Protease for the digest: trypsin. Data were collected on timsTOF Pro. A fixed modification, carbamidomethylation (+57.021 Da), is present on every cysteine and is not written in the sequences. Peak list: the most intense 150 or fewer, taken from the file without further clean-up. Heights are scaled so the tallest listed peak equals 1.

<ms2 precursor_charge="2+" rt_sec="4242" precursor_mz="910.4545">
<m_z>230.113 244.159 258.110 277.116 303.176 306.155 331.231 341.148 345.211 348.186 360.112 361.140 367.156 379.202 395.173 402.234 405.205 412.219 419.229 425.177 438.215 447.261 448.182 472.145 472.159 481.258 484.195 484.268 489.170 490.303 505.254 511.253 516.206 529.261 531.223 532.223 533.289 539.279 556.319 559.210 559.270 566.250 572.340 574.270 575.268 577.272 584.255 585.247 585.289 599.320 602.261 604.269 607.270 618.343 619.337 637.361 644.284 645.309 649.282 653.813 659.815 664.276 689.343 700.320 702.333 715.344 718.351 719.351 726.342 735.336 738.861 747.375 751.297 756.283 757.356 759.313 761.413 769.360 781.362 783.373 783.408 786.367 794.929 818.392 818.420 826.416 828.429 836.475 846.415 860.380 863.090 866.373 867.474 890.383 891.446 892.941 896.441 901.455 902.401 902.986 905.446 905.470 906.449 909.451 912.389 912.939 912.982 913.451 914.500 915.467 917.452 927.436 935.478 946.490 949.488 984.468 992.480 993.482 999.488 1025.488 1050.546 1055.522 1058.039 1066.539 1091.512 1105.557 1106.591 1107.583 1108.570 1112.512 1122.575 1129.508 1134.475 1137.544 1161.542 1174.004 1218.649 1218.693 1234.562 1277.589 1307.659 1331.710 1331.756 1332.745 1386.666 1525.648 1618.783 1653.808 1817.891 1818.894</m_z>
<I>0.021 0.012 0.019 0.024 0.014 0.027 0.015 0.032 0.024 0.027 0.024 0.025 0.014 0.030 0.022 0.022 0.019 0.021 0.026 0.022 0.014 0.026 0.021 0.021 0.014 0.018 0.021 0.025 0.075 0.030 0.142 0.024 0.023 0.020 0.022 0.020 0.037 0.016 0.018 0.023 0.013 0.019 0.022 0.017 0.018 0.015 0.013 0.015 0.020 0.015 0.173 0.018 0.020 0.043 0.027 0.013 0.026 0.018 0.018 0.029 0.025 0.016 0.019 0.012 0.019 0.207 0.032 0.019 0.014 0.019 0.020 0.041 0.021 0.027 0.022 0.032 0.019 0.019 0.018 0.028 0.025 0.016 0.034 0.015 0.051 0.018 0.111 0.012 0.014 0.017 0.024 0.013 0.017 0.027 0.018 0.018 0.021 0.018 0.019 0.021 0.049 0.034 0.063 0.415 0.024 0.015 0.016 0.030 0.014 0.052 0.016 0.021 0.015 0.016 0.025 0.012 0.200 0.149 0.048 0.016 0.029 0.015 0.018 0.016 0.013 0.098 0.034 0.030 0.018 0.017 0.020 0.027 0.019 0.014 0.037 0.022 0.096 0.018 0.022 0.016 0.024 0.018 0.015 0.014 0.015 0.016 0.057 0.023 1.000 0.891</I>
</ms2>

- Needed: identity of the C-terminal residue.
  Arginine, i.e. R.

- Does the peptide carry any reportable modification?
  Modifications to report: none.

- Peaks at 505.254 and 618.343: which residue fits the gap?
  The two peaks differ by 113.089; this matches leucine or isoleucine (L/I), residue mass 113.084.

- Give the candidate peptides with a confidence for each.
  #1 ACQELIISSAEIAQMR: 0.99

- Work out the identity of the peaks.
  y2 +MR (306.155), y4 +AQ (505.254), y5 +I (618.343), y6 +E (747.375), y7 +A (818.420), y8 +S (905.446), y9 +S (992.480), y10 +I (1105.557), y11 +I (1218.649), y12 +L (1331.710), y14++ +QE (794.929), b4 (489.170), b5 +L (602.261), b6 +I (715.344), b7 +I (828.429), b8 +S (915.467), b13 (1386.666), b4-NH3 (472.145), b5-H2O (584.255), b9-H2O (984.468), b10-H2O (1055.522), p-H2O++ (901.455), int. CQEL (531.223), y9 13C (993.482)

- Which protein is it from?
  N-acetylneuraminate synthase (SAMN05444388_103296, A0A1M5L1U9), residues 254 to 269.

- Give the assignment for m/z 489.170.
  What appears at m/z 489.170 is b4, namely the first 4 residues (ACQE), charge 1+.